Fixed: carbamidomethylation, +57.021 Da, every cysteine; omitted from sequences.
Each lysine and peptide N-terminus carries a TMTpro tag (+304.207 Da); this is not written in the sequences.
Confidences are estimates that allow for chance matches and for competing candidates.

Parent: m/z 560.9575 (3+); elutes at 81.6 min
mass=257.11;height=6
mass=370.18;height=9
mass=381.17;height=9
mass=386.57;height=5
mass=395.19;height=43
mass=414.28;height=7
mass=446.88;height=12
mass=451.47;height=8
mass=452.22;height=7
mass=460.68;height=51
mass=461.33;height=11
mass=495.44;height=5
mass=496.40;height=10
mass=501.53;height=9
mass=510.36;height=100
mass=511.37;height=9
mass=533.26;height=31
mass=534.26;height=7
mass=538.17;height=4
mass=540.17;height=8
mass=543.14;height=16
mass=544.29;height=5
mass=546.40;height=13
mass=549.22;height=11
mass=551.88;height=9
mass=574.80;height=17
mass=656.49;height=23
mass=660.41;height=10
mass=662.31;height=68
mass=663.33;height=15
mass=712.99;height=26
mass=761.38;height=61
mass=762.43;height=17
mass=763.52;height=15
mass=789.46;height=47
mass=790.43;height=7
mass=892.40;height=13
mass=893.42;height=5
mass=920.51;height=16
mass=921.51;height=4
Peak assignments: 257.11 = y2 +TH, 370.18 = y3 +I, 533.26 = y4 +Y, 662.31 = y5 +E, 761.38 = y6 +V, 381.17 = y6++, 892.40 = y7 +M, 446.88 = y7++, 546.40 = b3 +AGL, 660.41 = b4 +N, 789.46 = b5 +E, 395.19 = b5++, 920.51 = b6 +M, 460.68 = b6++, 510.36 = b7++ +V, 574.80 = b8++ +E, 656.49 = b9++ +Y, 712.99 = b10++ +I, 534.26 = y4 M+1, 663.33 = y5 M+1, 762.43 = y6 M+1, 790.43 = b5 M+1, 893.42 = y7 M+1, 921.51 = b6 M+1
Proposed peptide: AGLNEMVEYITH, 99%
Calculated monoisotopic mass: 1679.8513 Da
Mass error: -0.4 ppm
Intensity explained: 81%
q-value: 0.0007
Protein match: Serine/threonine-protein phosphatase 2A 56 kDa regulatory subunit delta isoform (PPP2R5D, Q14738)
Protein's organism: Homo sapiens
Measured neutral mass: 1679.851 Da
Termini: one end was not made by the enzyme

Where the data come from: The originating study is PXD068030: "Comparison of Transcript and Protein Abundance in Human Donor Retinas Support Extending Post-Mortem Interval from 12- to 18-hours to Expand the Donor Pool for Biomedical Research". The sample is from Homo sapiens. Retina punches were lysed in SDS/TEAB by bead beating and sonication, then S-Trap trypsin digested and TMTpro 16-plex labelled. The mixture was split into 20 online high-pH fractions, then run on low-pH 140-min RP LC on an Orbitrap Eclipse with SPS-MS3. Conditions of this sample: material: retina (macular punch inferior to fovea); mixed in multiplex: post-mortem interval 12 h and 18 h, 7 donors; fraction: high pH fraction 26% acetonitrile. Digestion: trypsin. The instrument was Orbitrap Eclipse, and the fragmentation method was CID. The fragment scans are low resolution (about ±0.5 m/z).